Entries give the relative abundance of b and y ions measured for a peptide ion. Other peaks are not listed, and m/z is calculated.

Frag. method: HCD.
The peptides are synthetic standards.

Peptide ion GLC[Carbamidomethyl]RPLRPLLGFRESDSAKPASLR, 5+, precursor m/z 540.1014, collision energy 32
171.1128 3 b2
175.1190 8 y1
272.1661 69 y5^2+
288.2030 2 y2
336.2136 3 y6^2+
375.2350 16 y3
415.2481 4 y8^2+
427.2449 8 b7^2+
446.2722 32 y4
487.2446 1 b4
512.9697 1 b13^3+
516.2776 1 y10^2+
532.3133 1 b9^2+
543.3250 100 y5
615.3390 1 y17^3+
623.3369 38 b16^3+
652.3475 30 b17^3+
667.3727 40 y18^3+
676.0266 56 b18^3+
718.7249 68 b19^3+

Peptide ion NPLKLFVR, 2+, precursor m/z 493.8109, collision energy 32
175.1190 17 y1
212.1030 13 b2
274.1874 7 y2
325.1870 25 b3
331.7210 6 y5^2+
388.2631 9 y6^2+
421.2558 37 y3
436.7895 96 y7^2+
453.2820 2 b4
534.3398 95 y4
566.3661 3 b5
662.4348 100 y5
713.4344 1 b6
775.5189 36 y6
812.5029 1 b7
872.5717 7 y7

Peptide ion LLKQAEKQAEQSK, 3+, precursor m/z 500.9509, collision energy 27
147.1128 3 y1
227.1754 12 b2
234.1448 5 y2
345.6745 3 y6^2+
355.2704 1 b3
362.2034 4 y3
406.2554 3 b7^2+
409.7220 8 y7^2+
470.2847 5 b8^2+
474.2433 2 y8^2+
483.3289 3 b4
491.2460 5 y4
505.8033 3 b9^2+
509.7618 8 y9^2+
554.3661 2 b5
562.2831 18 y5
570.3246 2 b10^2+
573.7911 21 y10^2+
634.3539 2 b11^2+
637.8386 100 y11^2+
677.8699 2 b12^2+
683.4086 5 b6
690.3417 12 y6
694.3806 34 y12^2+
811.5036 4 b7
818.4366 2 y7
947.4792 1 y8
1018.5164 2 y9
1146.5750 1 y10

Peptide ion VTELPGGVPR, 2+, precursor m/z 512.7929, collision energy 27
175.1190 1 y1
201.1234 12 b2
272.1717 2 y2
291.6715 14 y6^2+
330.1660 22 b3
348.2136 4 y7^2+
371.2401 1 y3
412.7349 1 y8^2+
428.2616 1 y4
443.2500 8 b4
463.2587 1 y9^2+
485.2831 4 y5
540.3028 1 b5
582.3358 100 y6
597.3243 1 b6
654.3457 1 b7
695.4199 9 y7
753.4141 1 b8
824.4625 16 y8
925.5101 4 y9

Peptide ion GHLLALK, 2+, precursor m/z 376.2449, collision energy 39
147.1128 36 y1
195.0876 100 b2
260.1969 16 y2
308.1717 59 b3
331.2340 10 y3
347.7342 1 y6^2+
421.2558 12 b4
444.3181 4 y4
492.2929 7 b5
557.4021 3 y5

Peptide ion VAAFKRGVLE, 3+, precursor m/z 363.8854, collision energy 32
148.0604 78 y1
171.1128 29 b2
242.1499 3 b3
261.1445 33 y2
351.2189 28 y6^2+
365.7216 6 b7^2+
415.2558 1 b8^2+
424.7531 37 y7^2+
460.2716 46 y8^2+
495.7902 59 y9^2+
573.3355 21 y5
701.4304 100 y6
730.4359 33 b7
829.5043 2 b8
848.4988 57 y7
919.5359 11 y8

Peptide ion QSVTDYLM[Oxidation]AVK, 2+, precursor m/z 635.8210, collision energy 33
147.1128 58 y1
216.0979 48 b2
246.1812 25 y2
315.1663 24 b3
317.2183 37 y3
370.7042 3 y6^2+
416.2140 3 b4
464.2537 41 y4
478.7415 8 y8^2+
528.2757 1 y9^2+
531.2409 2 b5
577.3378 48 y5
694.3043 2 b6
740.4011 77 y6
807.3883 2 b7
855.4280 75 y7
956.4758 100 y8
1055.5442 35 y9
1142.5762 14 y10

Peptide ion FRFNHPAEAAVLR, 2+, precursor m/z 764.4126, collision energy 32
175.1190 75 y1
288.2030 4 y2
304.1768 20 b2
435.7221 5 b7^2+
451.2452 3 b3
482.2722 5 y9^2+
500.2434 21 b8^2+
529.3456 46 y5
535.7620 45 b9^2+
539.2936 10 y10^2+
565.2881 10 b4
571.2805 75 b10^2+
612.8278 11 y11^2+
620.8147 27 b11^2+
677.3568 5 b12^2+
702.3470 33 b5
729.4254 4 y7
826.4781 100 y8
963.5370 22 y9
999.4796 24 b8
1077.5800 13 y10
1141.5537 5 b10
1224.6484 37 y11
1240.6222 13 b11
1353.7062 25 b12

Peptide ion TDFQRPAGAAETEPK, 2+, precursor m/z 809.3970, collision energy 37
147.1128 21 y1
217.0819 6 b2
244.1656 100 y2
364.1503 1 b3
472.7329 7 b9^2+
474.2558 5 y4
492.2089 1 b4
508.2514 4 b10^2+
603.2985 2 y5
648.3100 12 b5
701.3597 9 y13^2+
745.3628 2 b6
745.3727 2 y7
802.3941 1 y8
816.3999 3 b7
873.4213 3 b8
873.4312 3 y9
944.4584 8 b9
970.4840 4 y10
1015.4955 10 b10
1144.5382 19 b11
1245.5858 8 b12
1374.6284 34 b13

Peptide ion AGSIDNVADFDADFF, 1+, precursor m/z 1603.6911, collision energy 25
558.2518 25 b6
657.3203 100 b7
728.3574 46 b8
843.3843 58 b9
990.4527 49 b10
1105.4796 50 b11
1176.5167 43 b12
1291.5437 62 b13
1438.6121 26 b14

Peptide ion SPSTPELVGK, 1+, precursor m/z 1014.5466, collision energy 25
185.0921 2 b2
204.1343 2 y2
303.2027 5 y3
373.1718 6 b4
416.2867 14 y4
599.2672 15 b6
642.3821 100 y6
712.3512 32 b7
743.4298 17 y7
811.4196 74 b8
830.4618 22 y8
868.4411 11 b9
927.5146 6 y9

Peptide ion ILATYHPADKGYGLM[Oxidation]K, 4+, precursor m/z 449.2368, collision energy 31
147.1128 36 y1
227.1754 43 b2
294.1482 17 y2
314.1622 4 y5^2+
365.8549 5 y10^3+
406.7204 7 y7^2+
407.2323 5 y3
411.5413 29 y11^3+
463.2383 5 b13^3+
464.2537 27 y4
465.8957 17 y12^3+
499.5782 21 y13^3+
499.7524 7 y9^2+
523.2573 73 y14^3+
548.2788 100 y10^2+
560.9520 12 y15^3+
616.8082 49 y11^2+
627.3171 11 y5
684.3385 32 y6
698.3399 21 y12^2+
748.8638 36 y13^2+
784.3823 43 y14^2+
812.4335 8 y7
927.4604 5 y8
998.4976 5 y9
1095.5503 39 y10